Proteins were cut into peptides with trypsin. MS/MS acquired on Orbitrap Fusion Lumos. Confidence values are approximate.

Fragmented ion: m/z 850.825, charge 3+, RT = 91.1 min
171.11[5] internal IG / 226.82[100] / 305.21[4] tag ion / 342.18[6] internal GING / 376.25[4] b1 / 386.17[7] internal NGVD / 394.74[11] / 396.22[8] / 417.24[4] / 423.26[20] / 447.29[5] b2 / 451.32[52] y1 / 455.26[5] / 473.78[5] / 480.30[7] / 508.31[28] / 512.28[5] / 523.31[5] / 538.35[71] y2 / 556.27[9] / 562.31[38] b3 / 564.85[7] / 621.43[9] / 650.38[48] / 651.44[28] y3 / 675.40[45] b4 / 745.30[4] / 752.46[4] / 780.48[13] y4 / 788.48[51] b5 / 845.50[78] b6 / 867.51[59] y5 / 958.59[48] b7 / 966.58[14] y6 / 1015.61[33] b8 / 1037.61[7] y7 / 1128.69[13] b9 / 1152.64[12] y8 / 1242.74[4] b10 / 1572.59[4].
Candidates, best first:
- (+304.21)-AADIIGIGINGVDAVSELSK(+304.21) (prob. 0.99)
Modifications: a TMTpro tag on the N-terminus and a TMTpro tag on K20; Elemental formula: C100[13C]14H194N24[15N]4O36; Matched intensity: 68%; Cleavages seen: 18 of 19; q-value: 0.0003; Precursor neutral mass: 2549.453 Da; Order not fixed by the main ion series: G11-V12